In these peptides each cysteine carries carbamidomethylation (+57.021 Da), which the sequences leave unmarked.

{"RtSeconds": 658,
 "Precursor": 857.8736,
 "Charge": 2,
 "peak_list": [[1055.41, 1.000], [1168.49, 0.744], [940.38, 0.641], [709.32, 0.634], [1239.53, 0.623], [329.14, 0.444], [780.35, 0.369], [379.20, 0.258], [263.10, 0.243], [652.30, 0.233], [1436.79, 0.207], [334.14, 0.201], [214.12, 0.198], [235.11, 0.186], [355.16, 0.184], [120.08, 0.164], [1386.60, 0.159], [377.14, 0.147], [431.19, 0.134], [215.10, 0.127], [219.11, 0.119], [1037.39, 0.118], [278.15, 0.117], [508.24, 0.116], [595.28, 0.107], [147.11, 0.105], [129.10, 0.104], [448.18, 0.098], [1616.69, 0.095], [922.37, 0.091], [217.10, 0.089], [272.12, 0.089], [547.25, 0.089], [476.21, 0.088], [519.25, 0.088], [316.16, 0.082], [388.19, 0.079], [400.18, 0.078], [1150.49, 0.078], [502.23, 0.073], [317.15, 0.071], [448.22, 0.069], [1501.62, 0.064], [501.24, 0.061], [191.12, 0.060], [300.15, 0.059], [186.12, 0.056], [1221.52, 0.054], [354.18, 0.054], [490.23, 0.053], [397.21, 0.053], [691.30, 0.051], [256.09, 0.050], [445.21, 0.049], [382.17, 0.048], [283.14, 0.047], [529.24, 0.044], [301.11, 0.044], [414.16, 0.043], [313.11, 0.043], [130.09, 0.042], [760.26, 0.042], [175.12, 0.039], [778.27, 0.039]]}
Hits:
#1 GGVDFALDCAGGSETMK (secure)
PTMs: only the fixed ones | Molecular formula: C70H111N19O27S2 | Theoretical neutral mass: 1713.7338 Da | Precursor mass error: -0.7 ppm | Share of listed intensity explained: 80% | Bonds covered: 14 of 16 | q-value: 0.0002 | Precursor neutral mass: 1713.733 Da | Order taken from the database: G1-V3
Labelled peaks:
mz,ion
120.08,immonium F
129.10,y(1)-H2O+
130.09,y(1)-NH3+
147.11,y(1)+
186.12,a(3)+
191.12,FA-CO internal
214.12,b(3)+
215.10,VD internal
219.11,FA internal
235.11,DF-CO internal
263.10,DF internal
272.12,GVD internal
278.15,y(2)+
329.14,b(4)+
334.14,DFA internal
379.20,y(3)+
382.17,y(8)-NH3++
448.22,a(5)+
476.21,b(5)+
490.23,y(4)-H2O+
508.24,y(4)+
519.25,a(6)+
529.24,b(6)-H2O+
547.25,b(6)+
595.28,y(5)+
652.30,y(6)+
691.30,y(7)-H2O+
709.32,y(7)+
780.35,y(8)+
922.37,y(9)-H2O+
940.38,y(9)+
1037.39,y(10)-H2O+
1055.41,y(10)+
1150.49,y(11)-H2O+
1168.49,y(11)+
1221.52,y(12)-H2O+
1239.53,y(12)+
1386.60,y(13)+
1501.62,y(14)+

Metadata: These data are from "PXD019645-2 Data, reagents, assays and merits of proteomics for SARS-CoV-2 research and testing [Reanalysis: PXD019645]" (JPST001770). Digestion of the proteins employed trypsin. Source instrument: Orbitrap Fusion Lumos.